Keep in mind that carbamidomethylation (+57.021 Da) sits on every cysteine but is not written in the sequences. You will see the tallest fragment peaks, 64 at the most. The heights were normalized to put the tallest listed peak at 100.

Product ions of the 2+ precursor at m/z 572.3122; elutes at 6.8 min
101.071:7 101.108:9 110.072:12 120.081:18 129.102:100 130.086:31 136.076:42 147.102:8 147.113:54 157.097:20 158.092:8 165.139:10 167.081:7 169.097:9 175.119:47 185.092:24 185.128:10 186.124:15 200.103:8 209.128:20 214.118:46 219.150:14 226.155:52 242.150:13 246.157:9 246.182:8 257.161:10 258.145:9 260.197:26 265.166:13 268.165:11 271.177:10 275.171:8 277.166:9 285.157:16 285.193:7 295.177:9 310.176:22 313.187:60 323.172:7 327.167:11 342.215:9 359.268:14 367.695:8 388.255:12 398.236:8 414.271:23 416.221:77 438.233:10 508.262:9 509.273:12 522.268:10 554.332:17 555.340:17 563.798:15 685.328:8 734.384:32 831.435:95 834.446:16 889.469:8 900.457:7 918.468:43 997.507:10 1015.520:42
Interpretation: KPSPPQAGAYK (secure)
Mods: none
Formula: C52H82N14O15
Bond coverage: 8 of 10
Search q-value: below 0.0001
From protein: Parkin-co-regulated gene product (PACRG, B1B601)
Location: 101-111
Order not shown by the fragments: P5-Q6, G8-A9
Assigned peaks:
129.10  y1-18
831.44  y8
416.22  y8(2+)
313.19  b3
147.11  y1
226.16  b2
918.47  y9
136.08  imm. Y
1015.52  y10
734.38  y7
130.09  y1-17
185.09  internal-PS
310.18  y2
157.10  internal-PS-28
209.13  b2-17
834.45  b9
563.80  precursor-17(2+)
509.27  y5
522.27  internal-PPQAGA
997.51  b10
438.23  y4
508.26  y10(2+)
295.18  b3-18
101.11  a1
367.70  y7(2+)
200.10  internal-QA
101.07  imm. Q
167.08  internal-PS-18
285.19  a3
323.17  internal-PPQ
900.46  y9-18

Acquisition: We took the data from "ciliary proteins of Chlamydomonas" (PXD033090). Organism: Chlamydomonas reinhardtii. Sample details: strain: 21gr (CC-1690, mt+); genotype: wild type; material: cilia. The protein sample was treated with trypsin for digestion. Acquired on Q Exactive HF with HCD.